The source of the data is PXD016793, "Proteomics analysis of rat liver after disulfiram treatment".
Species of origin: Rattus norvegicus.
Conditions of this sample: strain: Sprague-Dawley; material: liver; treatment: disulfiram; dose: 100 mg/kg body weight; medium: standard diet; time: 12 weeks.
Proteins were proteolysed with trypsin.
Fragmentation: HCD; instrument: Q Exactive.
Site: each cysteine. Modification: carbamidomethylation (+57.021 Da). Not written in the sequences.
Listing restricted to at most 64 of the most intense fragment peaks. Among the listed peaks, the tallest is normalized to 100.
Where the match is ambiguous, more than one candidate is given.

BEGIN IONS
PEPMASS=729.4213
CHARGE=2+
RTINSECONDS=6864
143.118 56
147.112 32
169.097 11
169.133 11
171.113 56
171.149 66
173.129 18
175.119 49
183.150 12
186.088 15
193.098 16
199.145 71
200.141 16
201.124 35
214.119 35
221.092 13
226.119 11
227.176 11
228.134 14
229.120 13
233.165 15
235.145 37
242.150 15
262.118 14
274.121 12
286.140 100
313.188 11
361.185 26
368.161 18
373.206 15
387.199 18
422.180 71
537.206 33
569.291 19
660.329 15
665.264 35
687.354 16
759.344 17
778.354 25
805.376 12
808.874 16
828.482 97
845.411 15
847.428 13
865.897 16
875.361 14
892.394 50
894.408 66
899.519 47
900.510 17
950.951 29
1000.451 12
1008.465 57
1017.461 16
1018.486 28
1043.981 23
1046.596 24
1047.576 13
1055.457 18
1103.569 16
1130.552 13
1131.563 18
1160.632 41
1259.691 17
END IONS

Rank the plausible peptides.
VVVNFAPTIQEIK
Estimated confidence: 0.99
Alternative assignments: none found

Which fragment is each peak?
828.482 -> y7 | 199.145 -> b2 | 171.149 -> a2 | 899.519 -> y8 | 1160.632 -> y10 | 147.112 -> y1 | 361.185 -> int. VNF | 1046.596 -> y9 | 569.291 -> int. PTIQE | 1259.691 -> y11 | 313.188 -> int. VVN

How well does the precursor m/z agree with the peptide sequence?
We calculate m/z 729.4218, so the error is -0.6 ppm.

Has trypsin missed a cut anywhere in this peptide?
Missed cleavages: none.

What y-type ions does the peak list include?
y1, y7, y8, y9, y10 and y11.